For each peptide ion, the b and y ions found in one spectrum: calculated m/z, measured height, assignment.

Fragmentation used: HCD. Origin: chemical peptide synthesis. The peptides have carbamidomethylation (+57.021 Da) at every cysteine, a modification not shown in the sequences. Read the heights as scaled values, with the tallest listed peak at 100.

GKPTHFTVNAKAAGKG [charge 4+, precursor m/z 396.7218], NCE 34
mass=186.124;height=100 b2
mass=202.119;height=1 y5 2+
mass=204.134;height=23 y2
mass=257.138;height=16 b7 3+
mass=261.156;height=35 y3
mass=266.166;height=6 y6 2+
mass=283.176;height=4 b3
mass=290.161;height=2 b8 3+
mass=301.685;height=7 y7 2+
mass=332.193;height=35 y4
mass=358.706;height=8 y8 2+
mass=400.888;height=29 y12 3+
mass=403.230;height=80 y5
mass=408.240;height=11 y9 2+
mass=434.570;height=12 y13 3+
mass=458.764;height=11 y10 2+
mass=460.918;height=3 b14 3+
mass=466.921;height=13 y14 3+
mass=521.283;height=10 b5
mass=531.325;height=23 y6
mass=532.298;height=17 y11 2+
mass=600.828;height=16 y12 2+
mass=602.362;height=16 y7
mass=651.352;height=4 y13 2+
mass=716.405;height=29 y8
mass=769.399;height=2 b7
mass=815.473;height=11 y9
mass=916.521;height=11 y10
mass=1063.589;height=7 y11

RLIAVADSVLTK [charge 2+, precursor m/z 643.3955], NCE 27
mass=147.113;height=33 y1
mass=248.160;height=88 y2
mass=361.245;height=40 y3
mass=383.277;height=3 b3
mass=413.743;height=11 b8 2+
mass=460.313;height=2 y4
mass=463.277;height=17 b9 2+
mass=519.819;height=15 b10 2+
mass=547.345;height=55 y5
mass=553.382;height=12 b5
mass=570.343;height=26 b11 2+
mass=624.419;height=5 b6
mass=662.372;height=4 y6
mass=733.409;height=8 y7
mass=739.446;height=72 b7
mass=826.478;height=33 b8
mass=903.515;height=3 y9
mass=925.547;height=97 b9
mass=1038.631;height=100 b10
mass=1129.683;height=8 y11
mass=1139.678;height=44 b11

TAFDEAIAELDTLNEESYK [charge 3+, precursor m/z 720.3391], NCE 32
mass=147.113;height=30 y1
mass=173.092;height=51 b2
mass=199.108;height=8 y3 2+
mass=310.176;height=15 y2
mass=320.160;height=7 b3
mass=397.208;height=47 y3
mass=435.187;height=29 b4
mass=441.714;height=4 y7 2+
mass=526.251;height=23 y4
mass=564.230;height=12 b5
mass=635.267;height=48 b6
mass=655.293;height=27 y5
mass=769.336;height=100 y6
mass=819.388;height=18 b8
mass=882.420;height=39 y7
mass=983.468;height=43 y8
mass=1211.579;height=18 y10
mass=1340.622;height=9 y11
mass=1411.659;height=10 y12

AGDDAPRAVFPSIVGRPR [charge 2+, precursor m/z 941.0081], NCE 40
mass=129.066;height=10 b2
mass=175.119;height=30 y1
mass=244.093;height=23 b3
mass=272.172;height=73 y2
mass=359.120;height=47 b4
mass=428.273;height=5 y3
mass=430.157;height=16 b5
mass=485.294;height=4 y4
mass=500.746;height=4 b10 2+
mass=584.363;height=5 y5
mass=592.788;height=5 b12 2+
mass=599.856;height=5 y11 2+
mass=683.311;height=23 b7
mass=754.348;height=10 b8
mass=761.952;height=100 y14 2+
mass=784.479;height=5 y7
mass=805.426;height=30 b16 2+
mass=819.465;height=37 y15 2+
mass=853.416;height=15 b9
mass=853.952;height=11 b17 2+
mass=881.532;height=37 y8
mass=1000.485;height=30 b10
mass=1028.600;height=21 y9
mass=1127.668;height=12 y10
mass=1184.569;height=19 b12
mass=1198.705;height=14 y11
mass=1297.654;height=11 b13
mass=1396.722;height=4 b14
mass=1453.743;height=5 b15

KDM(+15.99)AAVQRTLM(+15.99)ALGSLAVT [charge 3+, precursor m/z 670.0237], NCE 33
mass=120.066;height=28 y1
mass=219.134;height=27 y2
mass=244.129;height=4 b2
mass=391.165;height=2 b3
mass=462.202;height=3 b4
mass=509.261;height=1 b9 2+
mass=533.239;height=4 b5
mass=565.803;height=5 b10 2+
mass=632.307;height=3 b6
mass=639.321;height=17 b11 2+
mass=674.839;height=67 b12 2+
mass=731.381;height=35 b13 2+
mass=759.892;height=39 b14 2+
mass=803.408;height=100 b15 2+
mass=859.950;height=41 b16 2+
mass=878.465;height=2 y9
mass=895.469;height=42 b17 2+
mass=1130.599;height=2 b10
mass=1277.634;height=2 b11

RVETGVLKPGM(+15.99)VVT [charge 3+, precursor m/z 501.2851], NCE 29
mass=120.066;height=22 y1
mass=219.134;height=8 y2
mass=272.148;height=3 b5 2+
mass=321.682;height=4 b6 2+
mass=385.219;height=4 b3
mass=486.267;height=3 b4
mass=519.309;height=18 b10 2+
mass=543.289;height=31 b5
mass=592.826;height=43 b11 2+
mass=619.312;height=2 y6
mass=642.357;height=100 b6
mass=691.895;height=10 b13 2+
mass=755.441;height=38 b7
mass=860.491;height=1 y8
mass=883.536;height=8 b8

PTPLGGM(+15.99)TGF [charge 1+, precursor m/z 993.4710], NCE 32
mass=199.108;height=14 b2
mass=296.160;height=7 b3
mass=324.155;height=5 y3
mass=409.245;height=10 b4
mass=466.266;height=8 b5
mass=471.191;height=4 y4
mass=523.287;height=7 b6
mass=585.234;height=7 y6
mass=670.323;height=5 b7
mass=698.318;height=3 y7
mass=771.371;height=5 b8
mass=795.371;height=100 y8
mass=896.418;height=9 y9

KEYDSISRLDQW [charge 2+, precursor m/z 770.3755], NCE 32
mass=205.097;height=5 y1
mass=258.145;height=16 b2
mass=333.156;height=9 y2
mass=421.208;height=12 b3
mass=490.246;height=4 b8 2+
mass=536.235;height=20 b4
mass=604.301;height=25 b10 2+
mass=623.267;height=4 b5
mass=668.331;height=25 b11 2+
mass=717.368;height=7 y5
mass=736.351;height=5 b6
mass=804.400;height=32 y6
mass=823.383;height=2 b7
mass=917.484;height=16 y7
mass=979.484;height=5 b8
mass=1004.516;height=64 y8
mass=1092.568;height=4 b9
mass=1119.543;height=45 y9
mass=1207.595;height=30 b10
mass=1282.606;height=100 y10
mass=1335.654;height=7 b11
mass=1411.649;height=62 y11

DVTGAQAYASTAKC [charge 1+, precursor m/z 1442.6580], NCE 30
mass=307.143;height=39 y2
mass=378.181;height=21 y3
mass=444.209;height=44 b5
mass=479.228;height=19 y4
mass=566.260;height=72 y5
mass=572.267;height=24 b6
mass=637.297;height=71 y6
mass=643.305;height=100 b7
mass=800.361;height=70 y7
mass=806.368;height=44 b8
mass=871.398;height=58 y8
mass=877.405;height=66 b9
mass=964.437;height=18 b10
mass=1228.563;height=25 y12

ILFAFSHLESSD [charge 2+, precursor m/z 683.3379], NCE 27
mass=134.045;height=20 y1
mass=221.077;height=30 y2
mass=227.175;height=90 b2
mass=308.109;height=14 y3
mass=374.244;height=19 b3
mass=445.281;height=10 b4
mass=570.254;height=12 y10 2+
mass=687.294;height=7 y6
mass=774.326;height=18 y7
mass=816.440;height=7 b7
mass=921.395;height=32 y8
mass=992.432;height=37 y9
mass=1058.567;height=21 b9
mass=1139.500;height=100 y10
mass=1252.584;height=11 y11

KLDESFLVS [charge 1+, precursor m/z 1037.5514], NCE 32
mass=242.186;height=6 b2
mass=357.213;height=29 b3
mass=486.256;height=27 b4
mass=573.288;height=25 b5
mass=720.356;height=48 b6
mass=833.440;height=99 b7
mass=932.509;height=100 b8

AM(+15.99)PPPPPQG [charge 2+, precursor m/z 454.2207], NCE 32
mass=204.098;height=14 y2
mass=219.080;height=39 b2
mass=301.151;height=55 y3
mass=398.203;height=95 y4
mass=413.185;height=100 b4
mass=495.256;height=85 y5
mass=510.238;height=95 b5
mass=592.309;height=51 y6
mass=607.291;height=26 b6
mass=689.362;height=22 y7

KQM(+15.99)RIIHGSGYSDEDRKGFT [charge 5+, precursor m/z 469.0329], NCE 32
mass=120.066;height=85 y1
mass=267.134;height=9 y2
mass=280.652;height=4 b4 2+
mass=304.679;height=29 y5 2+
mass=308.513;height=33 b7 3+
mass=327.520;height=8 b8 3+
mass=337.194;height=4 b5 2+
mass=356.531;height=6 b9 3+
mass=362.193;height=34 y6 2+
mass=375.538;height=8 b10 3+
mass=393.736;height=14 b6 2+
mass=406.519;height=4 y10 3+
mass=426.714;height=47 y7 2+
mass=429.892;height=1 b11 3+
mass=452.250;height=6 y4
mass=454.537;height=2 y12 3+
mass=458.903;height=2 b12 3+
mass=462.266;height=9 b7 2+
mass=484.228;height=18 y8 2+
mass=490.777;height=7 b8 2+
mass=497.245;height=14 b13 3+
mass=519.231;height=9 y14 3+
mass=527.744;height=100 y9 2+
mass=562.803;height=27 b10 2+
mass=609.275;height=26 y10 2+
mass=630.636;height=4 b16 3+
mass=637.786;height=53 y11 2+
mass=644.335;height=12 b11 2+
mass=681.302;height=20 y12 2+
mass=687.851;height=5 b12 2+
mass=692.341;height=5 b18 3+
mass=709.813;height=18 y13 2+
mass=723.378;height=8 y6
mass=745.364;height=7 b13 2+
mass=786.465;height=4 b6
mass=852.421;height=7 y7
mass=967.448;height=6 y8
mass=1054.480;height=9 y9

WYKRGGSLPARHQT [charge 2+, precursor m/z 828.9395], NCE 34
mass=248.124;height=12 y2
mass=350.150;height=22 b2
mass=385.183;height=59 y3
mass=558.801;height=10 b10 2+
mass=590.321;height=32 y11 2+
mass=634.346;height=32 b4
mass=636.852;height=78 b11 2+
mass=654.368;height=20 y12 2+
mass=691.367;height=24 b5
mass=705.381;height=71 b12 2+
mass=709.374;height=54 y6
mass=748.389;height=10 b6
mass=769.410;height=54 b13 2+
mass=822.458;height=12 y7
mass=948.505;height=44 b8
mass=966.512;height=24 y9
mass=1023.533;height=100 y10
mass=1116.595;height=17 b10
mass=1272.696;height=17 b11